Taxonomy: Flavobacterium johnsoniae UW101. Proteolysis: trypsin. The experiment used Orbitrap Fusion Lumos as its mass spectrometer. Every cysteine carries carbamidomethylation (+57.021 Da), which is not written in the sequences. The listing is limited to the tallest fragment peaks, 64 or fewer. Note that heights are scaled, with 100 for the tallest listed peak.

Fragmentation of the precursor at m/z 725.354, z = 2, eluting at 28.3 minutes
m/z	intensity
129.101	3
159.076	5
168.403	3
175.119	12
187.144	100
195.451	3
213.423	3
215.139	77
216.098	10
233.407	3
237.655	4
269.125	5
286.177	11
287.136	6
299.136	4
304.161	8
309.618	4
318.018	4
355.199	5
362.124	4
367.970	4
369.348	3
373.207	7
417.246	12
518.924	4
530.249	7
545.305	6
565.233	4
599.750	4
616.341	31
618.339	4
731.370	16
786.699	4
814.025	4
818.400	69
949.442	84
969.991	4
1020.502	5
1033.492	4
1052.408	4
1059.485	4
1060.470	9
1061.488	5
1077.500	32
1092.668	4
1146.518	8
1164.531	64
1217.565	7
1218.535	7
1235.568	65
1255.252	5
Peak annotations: 175.119 = y1 +R, 304.161 = y2 +E, 417.246 = y3 +L, 545.305 = y4 +Q, 616.341 = y5 +A, 731.370 = y6 +D, 818.400 = y7 +S, 949.442 = y8 +M, 1077.500 = y9 +Q, 1164.531 = y10 +S, 1235.568 = y11 +A, 215.139 = b2 +TL, 286.177 = b3 +A, 373.207 = b4 +S, 287.136 = y2-NH3, 1059.485 = y9-H2O, 1060.470 = y9-NH3, 530.249 = y9-H2O++, 1146.518 = y10-H2O, 1217.565 = y11-H2O, 1218.535 = y11-NH3, 355.199 = b4-H2O, 187.144 = a2, 159.076 = internal AS, 216.098 = internal SQ
Putative peptide: TLASQMSDAQLER [0.99]
PTMs: none
Molecular formula: C58H100N18O23S
Monoisotopic mass: 1448.6929 Da
Intensity explained: 87%
Backbone bonds with an ion: 11 of 12
Measured neutral mass: 1448.693 Da
Stretches of unproven order: T1-L2